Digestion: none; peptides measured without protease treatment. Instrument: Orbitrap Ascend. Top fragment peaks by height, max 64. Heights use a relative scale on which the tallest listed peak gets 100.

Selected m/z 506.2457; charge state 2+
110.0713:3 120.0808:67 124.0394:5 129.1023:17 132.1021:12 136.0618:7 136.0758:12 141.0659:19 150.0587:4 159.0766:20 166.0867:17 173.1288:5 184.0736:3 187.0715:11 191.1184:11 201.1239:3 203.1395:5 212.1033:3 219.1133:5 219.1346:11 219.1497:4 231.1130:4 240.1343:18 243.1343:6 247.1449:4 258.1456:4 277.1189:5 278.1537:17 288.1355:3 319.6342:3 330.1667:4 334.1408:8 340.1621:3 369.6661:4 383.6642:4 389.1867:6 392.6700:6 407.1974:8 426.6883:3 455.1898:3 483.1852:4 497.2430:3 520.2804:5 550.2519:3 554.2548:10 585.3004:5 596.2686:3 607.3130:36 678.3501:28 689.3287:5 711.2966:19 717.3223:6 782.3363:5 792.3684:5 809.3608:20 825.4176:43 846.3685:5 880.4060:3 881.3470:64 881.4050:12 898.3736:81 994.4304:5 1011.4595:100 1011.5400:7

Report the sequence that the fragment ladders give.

With a charge of 2+, the precursor at m/z 506.2457 amounts to 1010.477 Da as a neutral molecule.

y ladder (C-terminus first), start = water + proton (19.018):
y1 150.0587: +131.0409 = M
y2 278.1537: +128.0950 = K
y3 407.1974: +129.0437 = E
y4 520.2804: +113.0830 = L/I
y5 607.3130: +87.0326 = S
y6 678.3501: +71.0371 = A
y7 825.4176: +147.0675 = F
Step from the final y ion to the whole peptide (MH+): 186.07 = a gap consistent with W, or A + D, or E + G

We read the b series from the N-terminus, starting from a proton (1.007):
b 187.0715: +186.0642 = a gap consistent with W, or A + D, or E + G
b 334.1408: +147.0693 = F

That gives [186.0642 Da]FASLEKM; these steps do not settle the rest. Leu and Ile weigh the same, so both are written L.

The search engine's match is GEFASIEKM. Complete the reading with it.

186.0642: GE, 186.064 by calculation
Its calculated mass is 1010.474 Da, and the precursor gives 1010.477.

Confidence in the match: very high, 99%
Peak identities:
- y1, 150.0587
- y2, 278.1537
- y3, 407.1974
- y4, 520.2804
- y5, 607.3130
- y6, 678.3501
- y7, 825.4176
- b2, 187.0715
- b3, 334.1408
- y3-H2O, 389.1867
- a2, 159.0766
- prec-H2O++, 497.2430
- internal SIE, 330.1667
- imm(F), 120.0808